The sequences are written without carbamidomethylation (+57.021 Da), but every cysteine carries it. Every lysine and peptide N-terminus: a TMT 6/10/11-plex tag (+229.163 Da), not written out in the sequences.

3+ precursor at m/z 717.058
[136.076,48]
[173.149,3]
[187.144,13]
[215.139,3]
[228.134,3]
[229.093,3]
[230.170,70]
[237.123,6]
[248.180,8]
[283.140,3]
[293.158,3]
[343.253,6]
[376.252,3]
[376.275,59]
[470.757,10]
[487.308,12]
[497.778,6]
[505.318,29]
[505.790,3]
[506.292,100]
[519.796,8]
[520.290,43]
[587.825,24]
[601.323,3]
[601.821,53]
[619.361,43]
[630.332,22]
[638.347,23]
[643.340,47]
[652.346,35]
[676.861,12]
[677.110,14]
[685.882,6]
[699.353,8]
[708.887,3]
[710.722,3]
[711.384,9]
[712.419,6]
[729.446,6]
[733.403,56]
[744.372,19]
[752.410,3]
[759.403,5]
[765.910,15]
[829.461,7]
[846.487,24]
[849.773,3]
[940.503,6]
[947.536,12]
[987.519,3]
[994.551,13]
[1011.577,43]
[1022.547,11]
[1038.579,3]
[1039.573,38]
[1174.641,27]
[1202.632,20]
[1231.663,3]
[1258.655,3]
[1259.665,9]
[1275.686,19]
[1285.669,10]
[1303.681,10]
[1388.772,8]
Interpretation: LRTEGD(-18.01)GVYTLNNEK (85%)
PTMs: dehydration on D6 | Calculated monoisotopic mass: 2148.1581 Da | Bonds covered: 10 of 14 | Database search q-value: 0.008 | Protein: Haptoglobin (HP, P00738) | Protein's organism: Homo sapiens | Order taken from the database: R2-E4, G5-G7
Annotation: immonium Y (136.076) | internal-TL-CO (187.144) | internal-TL (215.139) | internal-LN (228.134) | internal-NN (229.093) | cleaved tag (230.170) | b1 (343.253) | y1 (376.275) | b7++ (470.757) | y2-H2O (487.308) | y2 (505.318) | b8++ (520.290) | b9++ (601.821) | y3 (619.361) | b10-H2O++ (643.340) | b10++ (652.346) | b11++ (708.887) | prec-NH3+++ (711.384) | b4-NH3 (712.419) | b4 (729.446) | y4 (733.403) | b12++ (765.910) | y5-NH3 (829.461) | y5 (846.487) | b7 (940.503) | y6 (947.536) | a8 (1011.577) | b8-NH3 (1022.547) | b8 (1039.573) | a9 (1174.641) | b9 (1202.632) | a10 (1275.686) | b10-H2O (1285.669) | b10 (1303.681)

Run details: The sample comes from Homo sapiens. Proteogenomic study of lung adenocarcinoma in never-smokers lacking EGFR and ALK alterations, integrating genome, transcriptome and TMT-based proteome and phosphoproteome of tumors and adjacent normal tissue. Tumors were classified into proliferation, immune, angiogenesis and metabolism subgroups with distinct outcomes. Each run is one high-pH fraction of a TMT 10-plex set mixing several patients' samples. Recorded for this sample: material: lung tissue; clinical group: never-smoker lung adenocarcinoma without EGFR or ALK alteration; extract: tryptic peptides, high-pH reversed-phase fraction, global proteome; fraction: 14. Digestion: trypsin. Acquisition: HCD on Q Exactive.